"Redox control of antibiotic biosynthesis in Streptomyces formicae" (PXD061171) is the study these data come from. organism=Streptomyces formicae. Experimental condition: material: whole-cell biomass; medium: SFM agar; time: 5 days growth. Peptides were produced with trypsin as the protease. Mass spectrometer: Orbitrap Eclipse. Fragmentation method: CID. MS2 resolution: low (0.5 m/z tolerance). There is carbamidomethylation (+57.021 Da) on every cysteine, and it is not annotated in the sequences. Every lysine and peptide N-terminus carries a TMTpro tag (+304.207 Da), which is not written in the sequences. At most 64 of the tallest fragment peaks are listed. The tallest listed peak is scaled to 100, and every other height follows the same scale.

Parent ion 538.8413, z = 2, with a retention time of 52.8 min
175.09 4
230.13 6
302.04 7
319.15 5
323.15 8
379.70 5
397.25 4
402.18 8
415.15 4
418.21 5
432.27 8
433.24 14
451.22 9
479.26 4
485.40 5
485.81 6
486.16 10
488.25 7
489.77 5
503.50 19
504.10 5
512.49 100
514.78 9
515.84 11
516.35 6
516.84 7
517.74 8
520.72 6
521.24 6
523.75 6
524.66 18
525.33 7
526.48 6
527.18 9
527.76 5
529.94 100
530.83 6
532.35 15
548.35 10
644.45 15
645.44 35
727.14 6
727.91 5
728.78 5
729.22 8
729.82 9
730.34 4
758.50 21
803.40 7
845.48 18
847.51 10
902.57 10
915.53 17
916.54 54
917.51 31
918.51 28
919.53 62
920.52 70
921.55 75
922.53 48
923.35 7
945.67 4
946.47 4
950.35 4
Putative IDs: {"QVILSGR": "high"}
Modified residues: only the fixed ones
Precursor error: +0.6 ppm
Share of listed intensity explained: 24%
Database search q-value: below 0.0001
Species: Streptomyces formicae
Neutral mass: 1075.668 Da
Labelled peaks: 529.94 prec-H2O++; 645.44 b3; 758.50 b4; 845.48 b5; 532.35 b2; 644.45 y6; 433.24 b1; 902.57 b6; 432.27 y4; 319.15 y3; 415.15 y4-NH3; 175.09 y1